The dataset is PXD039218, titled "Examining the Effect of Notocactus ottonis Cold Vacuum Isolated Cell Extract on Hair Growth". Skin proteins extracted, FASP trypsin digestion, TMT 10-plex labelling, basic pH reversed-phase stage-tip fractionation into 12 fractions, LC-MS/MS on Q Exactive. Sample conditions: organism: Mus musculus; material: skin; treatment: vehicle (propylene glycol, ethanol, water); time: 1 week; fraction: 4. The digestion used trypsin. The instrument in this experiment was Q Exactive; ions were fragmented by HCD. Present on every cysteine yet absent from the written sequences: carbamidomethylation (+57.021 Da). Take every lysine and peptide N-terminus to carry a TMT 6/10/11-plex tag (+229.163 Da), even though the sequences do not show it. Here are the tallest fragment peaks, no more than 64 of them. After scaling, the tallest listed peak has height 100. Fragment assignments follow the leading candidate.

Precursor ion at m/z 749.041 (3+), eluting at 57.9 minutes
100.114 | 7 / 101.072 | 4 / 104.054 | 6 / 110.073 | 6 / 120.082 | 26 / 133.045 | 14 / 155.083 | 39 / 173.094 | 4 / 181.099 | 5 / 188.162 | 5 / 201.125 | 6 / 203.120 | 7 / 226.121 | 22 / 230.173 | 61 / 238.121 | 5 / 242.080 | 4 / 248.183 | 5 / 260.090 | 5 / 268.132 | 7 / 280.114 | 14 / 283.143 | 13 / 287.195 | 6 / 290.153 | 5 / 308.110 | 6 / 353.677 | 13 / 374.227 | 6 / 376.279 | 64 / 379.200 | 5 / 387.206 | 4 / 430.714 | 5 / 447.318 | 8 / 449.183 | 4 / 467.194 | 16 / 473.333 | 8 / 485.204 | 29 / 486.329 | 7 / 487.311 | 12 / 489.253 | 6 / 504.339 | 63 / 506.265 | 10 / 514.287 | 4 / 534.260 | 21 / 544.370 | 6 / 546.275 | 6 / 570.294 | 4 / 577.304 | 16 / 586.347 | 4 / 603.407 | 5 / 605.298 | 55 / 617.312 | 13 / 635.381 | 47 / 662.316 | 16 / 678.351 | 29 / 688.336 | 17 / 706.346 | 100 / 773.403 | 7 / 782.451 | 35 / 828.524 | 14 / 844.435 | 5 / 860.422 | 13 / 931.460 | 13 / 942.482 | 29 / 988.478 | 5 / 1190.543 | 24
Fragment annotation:
  101.07 Imm-Q
  104.05 Imm-M
  120.08 Imm-F
  133.05 Imm-C(cam)
  155.08 PG internal
  173.09 AT internal
  226.12 PGA internal
  230.17 tag ion
  242.08 GSD-H2O internal
  260.09 GSD internal
  280.11 CF-CO internal
  283.14 PGAG internal
  287.20 b(1)
  308.11 CF internal
  374.23 b(2)
  376.28 y(1)
  485.20 PGAGSD internal
  486.33 y(2)-H2O
  487.31 y(2)-NH3
  504.34 y(2)
  506.27 a(3)
  534.26 b(3)
  577.30 a(4)
  605.30 b(4)
  635.38 y(3)
  678.35 a(5)
  688.34 b(5)-H2O
  706.35 b(5)
  782.45 y(4)
  860.42 b(7)
  931.46 b(8)
  942.48 y(5)
  988.48 b(9)
  1190.54 b(11)
Top candidate: GSCATPGAGSDICFMQK
How sure: 0.99
Chemical formula: C88[13C]8H155N23[15N]2O30S3; Calculated mass: 2244.0743 Da; Bond coverage: 14 of 16; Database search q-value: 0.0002; Protein: Plakophilin-1 (Pkp1, P97350)